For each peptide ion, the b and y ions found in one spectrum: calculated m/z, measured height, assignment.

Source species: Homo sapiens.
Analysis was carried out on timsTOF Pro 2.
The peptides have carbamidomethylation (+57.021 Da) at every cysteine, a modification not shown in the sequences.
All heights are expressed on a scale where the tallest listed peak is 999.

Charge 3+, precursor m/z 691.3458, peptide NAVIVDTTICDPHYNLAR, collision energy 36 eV
246.156; 403 "y2" / 285.156; 704 "b3" /
359.240; 282 "y3" / 387.206; 427 "y6++" /
398.240; 311 "b4" / 435.733; 999 "y7++" /
473.283; 193 "y4" / 629.803; 391 "y10++" /
636.346; 239 "y5" / 730.851; 410 "y12++" /
773.405; 224 "y6" / 788.365; 265 "y13++" /
800.377; 381 "b14++" / 837.899; 249 "y14++" /
870.458; 330 "y7" / 894.441; 408 "y15++" /
943.975; 311 "y16++" / 985.485; 258 "y8" /
1145.516; 181 "y9" / 1258.600; 278 "y10" /
1359.647; 408 "y11" / 1575.722; 164 "y13"

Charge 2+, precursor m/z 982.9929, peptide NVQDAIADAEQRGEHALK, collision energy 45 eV
457.204; 992 "b4" / 468.293; 506 "y4" /
528.241; 999 "b5" / 641.325; 713 "b6" /
1138.596; 653 "y10" / 1497.693; 413 "b14"

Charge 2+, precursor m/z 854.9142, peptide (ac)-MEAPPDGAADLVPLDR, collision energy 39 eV
303.101; 468 "b2" / 374.138; 709 "b3" /
500.283; 999 "y4" / 599.351; 527 "y5" /
712.435; 490 "y6" / 882.366; 557 "b9" /
898.499; 275 "y8" / 969.536; 327 "y9" /
1026.558; 167 "y10" / 1110.477; 371 "b11" /
1335.690; 200 "y13"

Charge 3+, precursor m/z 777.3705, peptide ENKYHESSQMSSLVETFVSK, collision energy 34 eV
234.145; 677 "y2" / 535.251; 779 "b4" /
581.329; 412 "y5" / 617.761; 856 "b10++" /
661.278; 889 "b11++" / 678.347; 828 "y12++" /
710.372; 999 "y6" / 809.440; 318 "y7" /
810.870; 608 "b14++" / 875.391; 514 "b15++" /
898.430; 689 "y16++" / 922.524; 130 "y8" /
1044.009; 530 "y18++" / 1096.589; 334 "y10" /
1103.475; 318 "b9"

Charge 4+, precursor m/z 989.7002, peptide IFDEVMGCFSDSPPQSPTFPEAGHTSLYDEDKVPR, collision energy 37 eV
604.298; 729 "b5" / 735.338; 623 "b6" /
743.405; 454 "y6" / 758.873; 988 "y13++" /
792.360; 999 "b7" / 907.439; 623 "y16++" /
952.390; 774 "b8" / 980.974; 842 "y17++" /
1021.495; 202 "y8" / 1031.497; 802 "y18++" /
1080.024; 707 "y19++" / 1099.459; 623 "b9" /
1123.540; 802 "y20++" / 1186.491; 651 "b10" /
1187.569; 410 "y21++" / 1236.095; 578 "y22++" /
1284.622; 427 "y23++" / 1301.518; 561 "b11" /
1388.550; 623 "b12"

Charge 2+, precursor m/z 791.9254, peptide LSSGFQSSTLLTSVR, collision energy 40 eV
462.267; 999 "y4" / 575.351; 591 "y5" /
620.304; 923 "b6" / 688.435; 647 "y6" /
707.336; 622 "b7" / 789.483; 641 "y7" /
876.515; 842 "y8" / 963.547; 842 "y9" /
1091.605; 547 "y10" / 1121.584; 415 "b11" /
1382.727; 565 "y13"